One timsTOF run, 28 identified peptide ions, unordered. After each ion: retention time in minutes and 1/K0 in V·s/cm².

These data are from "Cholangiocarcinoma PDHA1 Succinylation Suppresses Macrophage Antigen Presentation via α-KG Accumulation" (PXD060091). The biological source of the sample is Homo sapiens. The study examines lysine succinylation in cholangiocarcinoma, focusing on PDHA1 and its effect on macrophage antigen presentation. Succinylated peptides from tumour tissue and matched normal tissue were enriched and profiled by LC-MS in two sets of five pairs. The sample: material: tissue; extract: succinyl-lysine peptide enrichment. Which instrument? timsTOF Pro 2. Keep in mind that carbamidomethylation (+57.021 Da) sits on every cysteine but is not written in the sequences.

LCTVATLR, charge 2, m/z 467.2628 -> 1/K0 0.829, RT 21.1 min
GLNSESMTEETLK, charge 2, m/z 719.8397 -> 1/K0 0.989, RT 23.9 min
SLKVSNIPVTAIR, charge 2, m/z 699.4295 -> 1/K0 1.017, RT 32.4 min
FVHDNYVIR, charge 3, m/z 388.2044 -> 1/K0 0.760, RT 19.0 min
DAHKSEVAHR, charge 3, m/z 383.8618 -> 1/K0 0.715, RT 4.8 min
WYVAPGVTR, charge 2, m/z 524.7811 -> 1/K0 0.860, RT 30.3 min
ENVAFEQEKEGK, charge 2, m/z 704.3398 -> 1/K0 0.995, RT 10.2 min
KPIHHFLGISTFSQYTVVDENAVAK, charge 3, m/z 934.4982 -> 1/K0 1.050, RT 39.6 min
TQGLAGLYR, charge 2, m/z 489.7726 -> 1/K0 0.840, RT 26.1 min
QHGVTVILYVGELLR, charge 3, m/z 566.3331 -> 1/K0 0.845, RT 55.5 min
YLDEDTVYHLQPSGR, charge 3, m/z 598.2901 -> 1/K0 0.931, RT 30.2 min
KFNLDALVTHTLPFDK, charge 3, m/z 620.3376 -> 1/K0 0.896, RT 50.4 min
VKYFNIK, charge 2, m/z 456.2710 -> 1/K0 0.821, RT 32.6 min
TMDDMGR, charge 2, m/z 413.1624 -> 1/K0 0.764, RT 8.8 min
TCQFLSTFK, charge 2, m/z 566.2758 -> 1/K0 0.896, RT 35.1 min
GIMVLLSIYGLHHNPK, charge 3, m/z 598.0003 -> 1/K0 0.902, RT 49.4 min
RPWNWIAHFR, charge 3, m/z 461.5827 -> 1/K0 0.787, RT 34.5 min
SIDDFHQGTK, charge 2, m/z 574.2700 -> 1/K0 0.899, RT 10.3 min
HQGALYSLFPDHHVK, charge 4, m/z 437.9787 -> 1/K0 0.774, RT 26.5 min
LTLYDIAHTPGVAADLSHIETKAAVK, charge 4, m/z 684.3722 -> 1/K0 0.972, RT 48.3 min
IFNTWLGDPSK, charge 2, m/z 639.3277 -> 1/K0 0.943, RT 43.3 min
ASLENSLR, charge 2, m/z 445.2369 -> 1/K0 0.832, RT 15.7 min
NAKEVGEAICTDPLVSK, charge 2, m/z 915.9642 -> 1/K0 1.138, RT 27.9 min
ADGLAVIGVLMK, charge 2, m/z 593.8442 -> 1/K0 0.963, RT 54.9 min
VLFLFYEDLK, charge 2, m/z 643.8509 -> 1/K0 0.984, RT 57.1 min
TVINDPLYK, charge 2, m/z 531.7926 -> 1/K0 0.887, RT 28.3 min
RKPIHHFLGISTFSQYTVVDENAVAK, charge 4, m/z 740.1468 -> 1/K0 0.914, RT 35.8 min
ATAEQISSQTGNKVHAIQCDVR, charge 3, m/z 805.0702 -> 1/K0 1.052, RT 20.5 min